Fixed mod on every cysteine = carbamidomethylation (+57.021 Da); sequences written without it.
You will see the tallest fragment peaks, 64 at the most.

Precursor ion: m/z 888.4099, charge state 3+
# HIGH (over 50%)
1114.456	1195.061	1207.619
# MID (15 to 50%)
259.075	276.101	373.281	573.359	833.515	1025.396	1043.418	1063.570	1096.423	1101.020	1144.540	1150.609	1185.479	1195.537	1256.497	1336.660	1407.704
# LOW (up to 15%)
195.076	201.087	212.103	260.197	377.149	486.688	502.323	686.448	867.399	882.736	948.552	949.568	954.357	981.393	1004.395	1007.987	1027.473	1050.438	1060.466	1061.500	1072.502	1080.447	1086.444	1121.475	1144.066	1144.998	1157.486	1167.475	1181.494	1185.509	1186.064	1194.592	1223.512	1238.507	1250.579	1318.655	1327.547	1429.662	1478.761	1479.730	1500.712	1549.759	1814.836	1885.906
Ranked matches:
1. M(+15.99)QTSGEQATAAAAAEGSDDFLAELLK, carrying a sodium ion in place of a proton (+21.982 Da) at an undetermined site [90%]
Protein: PEX19 protein (SMACR_05585, A0A8S8ZGQ8) | Residues: 177-202 | Neutral mass: 2662.208 Da
Fragment annotation: int(AE) at 201.087; b2-CH4SO at 212.103; b2-NH3 at 259.075; y2 at 260.197; b2 at 276.101; y3 at 373.281; b3 at 377.149; y4 at 502.323; y5 at 573.359; y6 at 686.448; y7 at 833.515; precursor-NH3+++ at 882.736; y8 at 948.552; b9-H2O at 954.357; b10-H2O at 1025.396; b10 at 1043.418; y9 at 1063.570; a11 at 1086.444; b11-H2O at 1096.423; b11 at 1114.456; y10 at 1150.609; a12 at 1157.486; b12-H2O at 1167.475; b12 at 1185.479; y24-NH3++ at 1186.064; y11 at 1207.619; b13-H2O at 1238.507; b13 at 1256.497; y12-H2O at 1318.655; b14 at 1327.547; y12 at 1336.660; y13 at 1407.704; y14 at 1478.761; y15 at 1549.759

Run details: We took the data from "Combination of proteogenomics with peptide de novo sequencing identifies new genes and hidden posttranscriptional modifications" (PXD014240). Organism: Sordaria macrospora. Conditions of this sample: strain: R19027 (wild type); genotype: wild type; genome: PRJNA391581; material: mycelium; time: 7 days; medium: BMM liquid medium; method: trypsin digestion, pH 8. Digestion: trypsin.